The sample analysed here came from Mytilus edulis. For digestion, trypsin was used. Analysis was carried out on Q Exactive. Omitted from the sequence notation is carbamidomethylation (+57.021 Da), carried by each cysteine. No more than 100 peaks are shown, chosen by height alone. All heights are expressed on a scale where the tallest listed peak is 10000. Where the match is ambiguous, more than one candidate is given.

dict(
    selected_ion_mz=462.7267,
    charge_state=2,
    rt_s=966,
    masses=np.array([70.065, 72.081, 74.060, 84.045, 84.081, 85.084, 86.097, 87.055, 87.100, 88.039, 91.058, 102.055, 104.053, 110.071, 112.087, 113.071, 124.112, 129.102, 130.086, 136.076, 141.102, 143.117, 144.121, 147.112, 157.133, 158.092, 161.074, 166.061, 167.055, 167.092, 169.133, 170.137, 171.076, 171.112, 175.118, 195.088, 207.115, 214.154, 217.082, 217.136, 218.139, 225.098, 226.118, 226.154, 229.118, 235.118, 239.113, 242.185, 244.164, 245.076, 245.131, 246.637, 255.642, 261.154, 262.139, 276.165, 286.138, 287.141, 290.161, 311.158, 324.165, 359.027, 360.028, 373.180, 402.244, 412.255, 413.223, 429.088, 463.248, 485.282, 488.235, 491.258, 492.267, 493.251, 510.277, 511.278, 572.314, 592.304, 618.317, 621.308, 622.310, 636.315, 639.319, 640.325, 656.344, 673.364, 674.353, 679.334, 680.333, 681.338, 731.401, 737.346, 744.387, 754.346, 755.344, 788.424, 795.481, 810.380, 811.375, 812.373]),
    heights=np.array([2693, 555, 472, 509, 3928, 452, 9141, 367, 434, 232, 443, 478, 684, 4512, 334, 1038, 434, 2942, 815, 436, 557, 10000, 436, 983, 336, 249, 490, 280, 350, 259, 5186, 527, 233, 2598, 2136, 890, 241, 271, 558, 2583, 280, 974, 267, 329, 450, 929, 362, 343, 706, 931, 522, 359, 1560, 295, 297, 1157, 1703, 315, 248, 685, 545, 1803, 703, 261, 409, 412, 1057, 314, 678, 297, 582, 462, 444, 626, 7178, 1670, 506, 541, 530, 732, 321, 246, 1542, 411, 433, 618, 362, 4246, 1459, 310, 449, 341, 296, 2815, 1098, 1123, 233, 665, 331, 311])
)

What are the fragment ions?
m/z 70.065: immonium P
m/z 74.060: immonium T
m/z 84.045: immonium E-H2O
m/z 86.097: immonium L/I
m/z 87.100: immonium L/I iso1
m/z 88.039: immonium D
m/z 102.055: immonium E
m/z 110.071: immonium H
m/z 112.087: immonium R-NH3
m/z 143.117: a2
m/z 144.121: a2 iso1
m/z 158.092: y1-NH3
m/z 171.112: b2
m/z 175.118: y1
m/z 217.082: int DE-CO
m/z 229.118: int LD
m/z 235.118: int PH
m/z 239.113: int HT
m/z 245.076: int DE
m/z 246.637: y4-H2O(2+)
m/z 255.642: y4(2+)
m/z 276.165: y2
m/z 286.138: b3
m/z 287.141: b3 iso1
m/z 311.158: y5-H2O(2+)
m/z 413.223: y3
m/z 492.267: y4-H2O
m/z 493.251: y4-NH3
m/z 510.277: y4
m/z 511.278: y4 iso1
m/z 621.308: y5-H2O
m/z 622.310: y5-H2O iso1
m/z 639.319: y5
m/z 640.325: y5 iso1
m/z 754.346: y6
m/z 755.344: y6 iso1

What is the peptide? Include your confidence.
GLDEPHTR
How sure: 90%

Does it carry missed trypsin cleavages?
Missed sites: 0.

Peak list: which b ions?
b2 and b3.

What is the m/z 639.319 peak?
The signal at m/z 639.319 corresponds to y5, namely the last 5 residues (EPHTR), charge 1+.